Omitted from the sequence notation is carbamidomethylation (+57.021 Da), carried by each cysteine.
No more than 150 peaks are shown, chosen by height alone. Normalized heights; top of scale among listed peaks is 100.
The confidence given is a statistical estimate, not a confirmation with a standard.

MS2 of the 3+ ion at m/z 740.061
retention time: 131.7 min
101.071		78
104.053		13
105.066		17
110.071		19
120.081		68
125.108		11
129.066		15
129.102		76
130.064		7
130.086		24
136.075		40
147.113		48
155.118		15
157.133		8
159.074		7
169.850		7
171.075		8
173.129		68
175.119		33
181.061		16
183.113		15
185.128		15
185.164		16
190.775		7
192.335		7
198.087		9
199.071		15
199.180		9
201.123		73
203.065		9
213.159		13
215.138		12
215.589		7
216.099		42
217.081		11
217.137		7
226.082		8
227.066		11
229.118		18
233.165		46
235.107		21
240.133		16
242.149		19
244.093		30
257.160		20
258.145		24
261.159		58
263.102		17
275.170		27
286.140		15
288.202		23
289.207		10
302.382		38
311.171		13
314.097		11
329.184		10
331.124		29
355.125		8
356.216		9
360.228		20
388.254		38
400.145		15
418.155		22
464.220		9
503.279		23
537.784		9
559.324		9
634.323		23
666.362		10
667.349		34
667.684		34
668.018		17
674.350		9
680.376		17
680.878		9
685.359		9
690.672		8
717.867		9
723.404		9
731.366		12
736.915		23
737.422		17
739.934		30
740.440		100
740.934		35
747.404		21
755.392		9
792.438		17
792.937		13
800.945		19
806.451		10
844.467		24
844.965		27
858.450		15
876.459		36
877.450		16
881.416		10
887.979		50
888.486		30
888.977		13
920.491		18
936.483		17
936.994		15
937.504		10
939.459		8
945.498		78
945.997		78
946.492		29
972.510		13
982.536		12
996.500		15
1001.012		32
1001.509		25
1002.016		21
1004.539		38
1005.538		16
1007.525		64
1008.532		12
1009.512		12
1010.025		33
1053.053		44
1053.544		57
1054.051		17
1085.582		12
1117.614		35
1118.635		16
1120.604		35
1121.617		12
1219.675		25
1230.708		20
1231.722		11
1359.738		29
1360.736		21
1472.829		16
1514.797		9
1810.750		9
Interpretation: LSQDSSQIELLKELMDLQK
Assignment confidence: 99%
Competing matches: n/a
Bonds covered: 18 of 18
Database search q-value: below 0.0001
Order not fixed by the main ion series: none
Labelled peaks:
101.071: imm. Q
104.053: imm. M
129.102: y1-H2O
130.086: y1-NH3
147.113: y1
173.129: a2
183.113: b2-H2O
198.087: int SQ-H2O
201.123: b2
203.065: int DS
216.099: int SQ
229.118: int DL
242.149: int QI
244.093: int QD
257.160: y2-H2O
258.145: y2-NH3
275.170: y2
311.171: b3-H2O
329.184: b3
331.124: int SQD
356.216: int IEL
388.254: y3
418.155: int SQDS
503.279: y4
559.324: y9^2
634.323: y5
680.376: y11^2
680.878: y11^2 M+1
736.915: y12^2
737.422: y12^2 M+1
747.404: y6
792.438: y13-NH3^2
792.937: y13-NH3^2 M+1
800.945: y13^2
844.467: y14^2
844.965: y14^2 M+1
858.450: b15^2
876.459: y7
877.450: y7 M+1
887.979: y15^2
888.486: y15^2 M+1
888.977: y15^2 M+2
936.483: y16-H2O^2
936.994: y16-H2O^2 M+1
937.504: y16-H2O^2 M+2
945.498: y16^2
945.997: y16^2 M+1
946.492: y16^2 M+2
972.510: b17^2
1001.012: y17-NH3^2
1001.509: y17-NH3^2 M+1
1002.016: y17-NH3^2 M+2
1004.539: y8
1005.538: y8 M+1
1009.512: y17^2
1053.053: y18^2
1053.544: y18^2 M+1
1054.051: y18^2 M+2
1117.614: y9
1118.635: y9 M+1
1230.708: y10
1231.722: y10 M+1
1359.738: y11
1360.736: y11 M+1
1472.829: y12

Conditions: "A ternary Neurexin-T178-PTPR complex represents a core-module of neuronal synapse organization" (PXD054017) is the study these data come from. Species listed for the study: Mus musculus and Rattus norvegicus. Recorded for this sample: material: brain membrane fraction; treatment: none (input membranes); method: Q Exactive HF-X, HCD top25. Protease used: trypsin. Fragmentation by HCD.